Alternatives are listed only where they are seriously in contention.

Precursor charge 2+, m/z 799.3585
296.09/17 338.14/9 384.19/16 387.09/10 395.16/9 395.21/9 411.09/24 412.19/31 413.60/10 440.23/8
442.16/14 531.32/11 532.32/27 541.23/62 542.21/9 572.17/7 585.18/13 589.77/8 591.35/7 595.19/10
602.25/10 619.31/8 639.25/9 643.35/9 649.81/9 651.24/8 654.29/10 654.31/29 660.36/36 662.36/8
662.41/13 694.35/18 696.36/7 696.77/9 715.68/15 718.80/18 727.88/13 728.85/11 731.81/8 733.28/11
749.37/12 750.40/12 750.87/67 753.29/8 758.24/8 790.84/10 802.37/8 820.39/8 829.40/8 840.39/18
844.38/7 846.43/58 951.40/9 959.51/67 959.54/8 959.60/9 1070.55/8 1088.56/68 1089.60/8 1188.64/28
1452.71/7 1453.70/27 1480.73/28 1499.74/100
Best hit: S(ph)QDVELWEGEVVK
Posterior probability: 0.99
Modifications: phosphorylation on S1
Calculated monoisotopic mass: 1596.7073 Da
Error: -3.0 ppm
Intensity explained: 37%
Cleavages seen: 6 of 12
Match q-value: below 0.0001
From protein: LIM domain and actin-binding protein 1 (LIMA1, Q9UHB6)
Neutral mass: 1596.702 Da
Order taken from the database: S1-D3, G9-K13
Assignments:
531.32  y5
660.36  y6
846.43  y7
959.51  y8
1088.56  y9
411.09  b3
829.40  y7-NH3
1070.55  y9-H2O
412.19  b4-H3PO4
541.23  b5-H3PO4
654.31  b6-H3PO4
840.39  b7-H3PO4
790.84  p-NH3++

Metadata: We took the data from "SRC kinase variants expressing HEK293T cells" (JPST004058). This sample is of Homo sapiens origin. Conditions of this sample: strain: HEK293T; material: cell lysate; extract: TiO2 phosphopeptide enrichment; genotype: GFP only (control). The peptides come from proteins digested with trypsin.